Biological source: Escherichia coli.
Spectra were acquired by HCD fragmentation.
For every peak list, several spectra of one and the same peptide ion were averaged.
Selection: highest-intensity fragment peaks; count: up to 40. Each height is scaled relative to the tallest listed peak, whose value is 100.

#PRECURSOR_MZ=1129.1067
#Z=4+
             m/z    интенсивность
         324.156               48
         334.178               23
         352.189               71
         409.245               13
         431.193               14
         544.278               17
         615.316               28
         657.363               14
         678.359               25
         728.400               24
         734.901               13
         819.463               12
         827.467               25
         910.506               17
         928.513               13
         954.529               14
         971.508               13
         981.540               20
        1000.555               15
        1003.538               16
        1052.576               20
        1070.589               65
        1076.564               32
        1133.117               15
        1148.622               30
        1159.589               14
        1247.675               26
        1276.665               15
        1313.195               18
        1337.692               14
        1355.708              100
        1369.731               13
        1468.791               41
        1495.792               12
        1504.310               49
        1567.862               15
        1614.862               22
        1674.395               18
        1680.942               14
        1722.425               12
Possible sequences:
  APFDAIIVTAAPPEIPTALMTQLDEGGILVLPVGEEHQYLKR - 90%
Mods: none; Chemical formula: C206H330N50O61S; Calculated monoisotopic mass: 4512.3978 Da; Bond coverage: 17 of 41; Protein: Protein-L-isoaspartate O-methyltransferase (pcm, P0A7A5); Residues: 140-181
Ion assignments: internal PPE (324.16); b4 (431.19); internal PFDAI (544.28); b6 (615.32); internal PFDAII (657.36); y11++ (678.36); b7 (728.40); y12++ (734.90); b8 (827.47); b9-H2O (910.51); b9 (928.51); b10-H2O (981.54); b11-H2O (1052.58); b11 (1070.59); y19++ (1076.56); y20++ (1133.12); y31+++ (1148.62); y9 (1159.59); y22++ (1247.68); y23++ (1313.20); y11-H2O (1337.69); y11 (1355.71); y24++ (1369.73); y12 (1468.79); y27-NH3++ (1495.79); y27++ (1504.31); y13 (1567.86); y14 (1680.94); y31++ (1722.43)